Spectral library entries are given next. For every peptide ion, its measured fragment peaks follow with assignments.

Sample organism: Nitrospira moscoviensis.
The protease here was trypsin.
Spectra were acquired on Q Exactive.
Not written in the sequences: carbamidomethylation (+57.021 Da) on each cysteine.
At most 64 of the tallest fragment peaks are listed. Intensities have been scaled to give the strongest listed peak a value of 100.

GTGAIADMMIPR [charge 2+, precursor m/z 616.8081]
86.097 100 L/I immonium
87.055 5
101.071 11
102.055 4
104.053 8 M immonium
110.071 34
112.087 6 R-NH3 immonium
120.080 33
129.102 36
130.065 10
130.086 6
131.081 10 a2
136.075 11
141.065 7 b2-H2O
143.118 6
147.112 7
157.133 13 internal-AI-CO
158.091 8 y1-NH3
159.076 9 b2
159.091 11
169.097 4
169.133 5
171.112 4
175.118 29 y1
185.091 8
185.128 10 internal-AI
185.163 16
186.123 7
193.096 6
198.086 35 b3-H2O
213.159 10
216.097 12 b3
221.764 4
230.113 4 internal-TGA
233.129 4
241.127 7
242.112 5
242.149 8 internal-GAI
249.122 5
255.144 14 y2-NH3
259.138 18 a4
269.124 9 b4-H2O
272.170 28 y2
287.134 27 b4
300.155 5 internal-IAD
318.110 6 internal-ADM
327.197 5
340.158 5
354.212 4
355.195 4
372.224 9
378.113 5 internal-DMM
385.253 7 y3
516.294 8 y4
647.335 34 y5
659.305 6
762.361 25 y6
833.395 51 y7
835.392 6
946.485 20 y8
947.473 9
963.433 14
1074.524 5
1075.508 4
Posterior probability: 0.99

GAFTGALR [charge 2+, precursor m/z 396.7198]
56.050 7
60.056 3
69.070 7
70.066 24
72.081 18
72.388 9
74.061 5 T immonium
84.045 12
84.081 21
86.097 94 L/I immonium
101.071 25 a2
102.055 3
104.053 3
110.071 5
112.087 12 R-NH3 immonium
115.086 3
116.070 6
120.080 100 F immonium
129.065 9 b2
129.102 20
130.086 4
136.075 13
143.118 5
147.112 8
158.091 7 y1-NH3
159.090 3
161.091 3
175.086 8
175.118 33 y1
176.106 5
187.144 3
191.117 3
193.096 3
197.140 4
204.133 3
221.128 6 internal-FT-CO
231.113 3 internal-FT-H2O
249.123 4 internal-FT
249.159 4
249.608 4
250.110 7
250.150 3 y5-H2O^2
257.160 3
264.613 3
265.116 3
271.176 5 y2-NH3
274.186 11
288.202 3 y2
301.186 3
323.685 3 y6-H2O^2
351.646 10
352.644 3
357.645 11
359.204 4 y7-H2O^2
366.651 21
373.658 5
377.180 3 b4
389.249 10
416.260 21 y4
499.299 3 y5-H2O
500.282 8 y5-NH3
517.307 33 y5
527.289 5
664.369 4 y6
Posterior probability: 0.99

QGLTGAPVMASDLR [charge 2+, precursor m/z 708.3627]
101.071 21 a1
110.071 44
120.081 27
129.066 13 internal-GA
129.102 44
136.076 13
138.325 9
141.065 12 internal-TG-H2O
141.102 12
144.397 9
145.097 11
147.112 15
158.092 13 a2
159.077 9 internal-TG
163.769 9
167.325 10
168.076 28 b2-H2O
169.133 15 internal-PV-CO
175.118 50 y1
186.086 31 b2
187.143 14
197.126 12 internal-PV
199.180 38
200.138 16
201.122 14
202.535 10
209.050 12
219.148 32
228.134 16
240.098 13
246.154 13
282.144 15 b3-NH3
288.201 77 y2
289.201 13
299.170 13 b3
422.203 19
440.216 15 b5-NH3
441.584 10
444.735 10 y8^2
470.365 19
510.262 15 b6-H2O
570.794 12
692.338 14 y6
888.452 100 y8
889.436 27
969.529 13
1016.502 33 y10
1117.547 29 y11
Posterior probability: 0.99